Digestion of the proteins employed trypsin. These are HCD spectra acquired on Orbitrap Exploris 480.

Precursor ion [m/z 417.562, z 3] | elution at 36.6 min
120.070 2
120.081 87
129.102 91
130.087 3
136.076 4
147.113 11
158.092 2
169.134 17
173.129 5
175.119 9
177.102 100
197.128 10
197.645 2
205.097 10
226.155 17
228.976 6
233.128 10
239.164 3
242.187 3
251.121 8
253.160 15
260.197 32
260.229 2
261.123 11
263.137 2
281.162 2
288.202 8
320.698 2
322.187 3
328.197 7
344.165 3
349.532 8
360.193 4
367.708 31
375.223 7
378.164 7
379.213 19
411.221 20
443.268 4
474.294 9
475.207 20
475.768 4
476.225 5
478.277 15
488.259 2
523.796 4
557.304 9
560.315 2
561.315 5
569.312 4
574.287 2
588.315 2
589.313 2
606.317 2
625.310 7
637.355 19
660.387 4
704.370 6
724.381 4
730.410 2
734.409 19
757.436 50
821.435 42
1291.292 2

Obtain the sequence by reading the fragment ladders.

The neutral mass is 1249.664 Da for the 3+ precursor at m/z 417.562.

For the y series, read from the C-terminus and start from water plus a proton (19.018):
y1 175.119: +156.101 = R
y2 322.187: +147.068 = F
y3 379.213: +57.026 = G
y4 478.277: +99.064 = V
y5 625.310: +147.033 = M(+15.99)
y6 724.381: +99.071 = V
y7 821.435: +97.054 = P
Delta mass, final y ion to intact peptide (MH+): 429.24 = an open gap

So far the sequence reads [429.24 Da]PVM[Oxidation]VGFR, with masses in place of the unread parts.

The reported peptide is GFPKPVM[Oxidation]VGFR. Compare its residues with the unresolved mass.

GFPK accounts for the 429.24 gap (calc. 429.238).
Calculated mass 1249.664 Da; observed 1249.664 Da.

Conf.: 99%
Labelled peaks: 175.119: y1, 322.187: y2, 379.213: y3, 478.277: y4, 625.310: y5, 724.381: y6, 821.435: y7, 411.221: y7 2+, 523.796: y9 2+, 349.532: y9 3+, 205.097: b2, 158.092: y1-NH3, 561.315: y5-CH4SO, 660.387: y6-CH4SO, 757.436: y7-CH4SO, 177.102: a2, 344.165: internal PVM[Oxidation], 569.312: internal PKPVM[Oxidation], 120.081: F immonium
Probable co-eluting peptide: VPYVDLK, 2+, precursor 417.24. Ions: 147.113: y1, 197.128: b2, 260.197: y2, 360.193: b3, 375.223: y3, 474.294: y4, 574.287: b5, 637.355: y5, 734.409: y6